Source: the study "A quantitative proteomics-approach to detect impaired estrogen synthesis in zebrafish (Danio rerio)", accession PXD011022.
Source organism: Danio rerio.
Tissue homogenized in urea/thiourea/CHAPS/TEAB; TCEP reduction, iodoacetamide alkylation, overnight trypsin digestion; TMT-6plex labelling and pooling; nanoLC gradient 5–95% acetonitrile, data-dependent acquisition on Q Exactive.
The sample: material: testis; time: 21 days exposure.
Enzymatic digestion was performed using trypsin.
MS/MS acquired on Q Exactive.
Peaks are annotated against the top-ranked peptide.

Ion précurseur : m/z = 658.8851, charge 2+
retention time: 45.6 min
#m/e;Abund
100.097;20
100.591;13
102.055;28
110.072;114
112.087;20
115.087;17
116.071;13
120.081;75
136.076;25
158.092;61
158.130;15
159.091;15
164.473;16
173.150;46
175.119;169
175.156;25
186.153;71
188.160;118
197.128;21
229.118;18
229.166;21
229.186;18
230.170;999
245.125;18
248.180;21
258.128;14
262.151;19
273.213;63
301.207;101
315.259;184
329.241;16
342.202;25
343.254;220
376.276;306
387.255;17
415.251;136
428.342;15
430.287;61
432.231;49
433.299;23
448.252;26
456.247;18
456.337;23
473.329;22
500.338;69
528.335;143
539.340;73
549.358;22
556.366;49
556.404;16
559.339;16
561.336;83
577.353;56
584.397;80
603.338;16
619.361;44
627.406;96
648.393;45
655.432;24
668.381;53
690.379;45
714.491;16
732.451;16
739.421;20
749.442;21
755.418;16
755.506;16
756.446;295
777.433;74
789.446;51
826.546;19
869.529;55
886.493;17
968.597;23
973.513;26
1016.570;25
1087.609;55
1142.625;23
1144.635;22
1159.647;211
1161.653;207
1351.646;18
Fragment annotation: 175.119: y1+ +R; 262.151: y2+ +S; 448.252: y4+ +VS; 561.336: y5+ +I; 690.379: y6+ +E; 789.446: y7+ +V; 1016.570: y9+ +NI; 301.207: b1+ +(+229.16)-A; 415.251: b2+ +N; 528.335: b3+ +I; 627.406: b4+ +V; 756.446: b5+ +E; 869.529: b6+ +I; 968.597: b7+ +V; 158.092: y1-NH3+; 245.125: y2-NH3+; 739.421: b5-NH3+; 273.213: a1+; 387.255: a2+; 500.338: a3+; 342.202: IVE internal; 456.247: NIVE internal; 102.055: imm. E; 112.087: imm. R-NH3; 230.170: whole tag
Leading candidate: (+229.16)-ANIVEIVSSR, probability 99%
Modified residues: a TMT 6/10/11-plex tag on the N-terminus | Chemical formula: C54[13C]4H102N15[15N]O18 | Share of listed intensity explained: 48% | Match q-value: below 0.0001 | Neutral mass: 1315.756 Da | Order taken from the database: none